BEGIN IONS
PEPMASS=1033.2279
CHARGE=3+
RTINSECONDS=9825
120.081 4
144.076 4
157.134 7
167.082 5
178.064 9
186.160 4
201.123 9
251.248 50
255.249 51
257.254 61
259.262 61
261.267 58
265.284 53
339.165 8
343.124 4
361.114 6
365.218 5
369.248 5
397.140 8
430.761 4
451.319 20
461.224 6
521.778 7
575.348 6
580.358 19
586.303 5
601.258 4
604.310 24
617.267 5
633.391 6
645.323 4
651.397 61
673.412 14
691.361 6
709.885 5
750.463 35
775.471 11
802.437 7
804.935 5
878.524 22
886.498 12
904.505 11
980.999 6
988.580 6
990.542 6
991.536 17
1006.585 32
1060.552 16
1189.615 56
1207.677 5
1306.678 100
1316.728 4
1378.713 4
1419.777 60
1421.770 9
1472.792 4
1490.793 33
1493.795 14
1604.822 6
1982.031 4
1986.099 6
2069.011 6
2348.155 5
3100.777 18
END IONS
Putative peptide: [TMTpro]-GNVVTESSEVIAIC[Carbamidomethyl]QSLQQVAEK[TMTpro]
Match confidence: secure
Theoretical neutral mass: 3096.6622 Da | Precursor mass error: -0.1 ppm | Explained intensity: 48% | Cleavages seen: 13 of 22 | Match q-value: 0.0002 | Measured neutral mass: 3096.662 Da | Order not shown by the fragments: G1-V3, V4-T5, S8-V10, I13-L17
Marked peaks: 451.32 -> y1 +K[TMTpro]; 580.36 -> y2 +E; 651.40 -> y3 +A; 750.46 -> y4 +V; 878.52 -> y5 +Q; 1006.59 -> y6 +Q; 575.35 -> b3 +[TMTpro]-GNV; 775.47 -> b5 +VT; 904.51 -> b6 +E; 991.54 -> b7 +S; 1306.68 -> b10 +SEV; 1419.78 -> b11 +I; 1490.79 -> b12 +A; 633.39 -> y3-H2O; 430.76 -> y5-H2O(2+); 988.58 -> y6-H2O; 886.50 -> b6-H2O; 1060.55 -> b8-H2O; 1189.62 -> b9-H2O; 1472.79 -> b12-H2O; 201.12 -> VT internal

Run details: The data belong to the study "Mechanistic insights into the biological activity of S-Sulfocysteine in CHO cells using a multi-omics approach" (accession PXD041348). Material from Cricetulus griseus was analysed. The sample: run type: fraction series; strain: CHO-K1 GS; material: cells; extract: tryptic peptides, high pH reversed-phase fraction; fraction: fraction 3. Proteolysis: trypsin. The spectra were recorded on timsTOF Pro.